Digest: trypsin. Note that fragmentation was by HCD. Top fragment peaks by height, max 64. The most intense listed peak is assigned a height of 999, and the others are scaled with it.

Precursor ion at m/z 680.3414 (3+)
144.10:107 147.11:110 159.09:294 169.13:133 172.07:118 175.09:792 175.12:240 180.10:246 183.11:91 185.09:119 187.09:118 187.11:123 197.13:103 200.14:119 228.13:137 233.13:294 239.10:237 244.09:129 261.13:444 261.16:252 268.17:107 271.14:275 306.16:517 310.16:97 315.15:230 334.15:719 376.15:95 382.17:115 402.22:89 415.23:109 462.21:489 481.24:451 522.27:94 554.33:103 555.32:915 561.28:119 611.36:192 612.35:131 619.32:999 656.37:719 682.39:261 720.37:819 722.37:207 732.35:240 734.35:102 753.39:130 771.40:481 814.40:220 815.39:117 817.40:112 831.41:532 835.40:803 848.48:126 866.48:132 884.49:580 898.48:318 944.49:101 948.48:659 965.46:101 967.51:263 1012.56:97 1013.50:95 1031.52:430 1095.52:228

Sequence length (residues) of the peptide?
Residues: 17.

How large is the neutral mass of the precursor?
Computed: 2038.002 Da. Method: (m/z − 1.00728) × 3.

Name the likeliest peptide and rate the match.
1. FWQVGNVLM(ox)LDTPTM(ox)VR, 99%

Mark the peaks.
175.12 = y1; 522.27 = y4; 619.32 = y5; 310.16 = y5(2+); 720.37 = y6; 835.40 = y7; 948.48 = y8; 1095.52 = y9; 334.15 = b2; 462.21 = b3; 561.28 = b4; 732.35 = b6; 831.41 = b7; 944.49 = b8; 555.32 = y5-CH4SO; 656.37 = y6-CH4SO; 771.40 = y7-CH4SO; 817.40 = y7-H2O; 884.49 = y8-CH4SO; 1031.52 = y9-CH4SO; 814.40 = b7-NH3; 306.16 = a2; 172.07 = int. GN; 200.14 = int. QV-CO; 228.13 = int. QV; 233.13 = int. LM(ox)-CO; 261.13 = int. LM(ox); 271.14 = int. VGN; 315.15 = int. WQ; 376.15 = int. M(ox)LD; 159.09 = imm(W)

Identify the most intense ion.
What appears at m/z 619.32 is y5, namely the last 5 residues (PTMVR), charge 1+.